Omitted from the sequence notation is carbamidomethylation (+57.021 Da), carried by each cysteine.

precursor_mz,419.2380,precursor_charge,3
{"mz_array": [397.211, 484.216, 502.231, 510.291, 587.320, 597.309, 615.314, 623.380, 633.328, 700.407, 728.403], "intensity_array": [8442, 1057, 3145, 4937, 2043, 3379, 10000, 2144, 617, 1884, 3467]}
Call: EFDKILIYSK (0.90)
Theoretical neutral mass: 1254.6860 Da | Precursor mass error: +4.9 ppm | Intensity explained: 80% | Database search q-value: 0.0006 | Precursor neutral mass: 1254.692 Da
Interpreted peaks: 615.314 = b5-18, 397.211 = y3, 510.291 = y4, 728.403 = b6-18, 502.231 = b4-18, 623.380 = y5, 633.328 = b5

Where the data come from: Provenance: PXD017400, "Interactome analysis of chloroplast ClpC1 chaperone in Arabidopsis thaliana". Material from Arabidopsis thaliana was analysed. Sample conditions: material: rosette leaf, StrepTactin affinity eluate. Digestion protease: trypsin. Measurements were performed with Q Exactive as the instrument.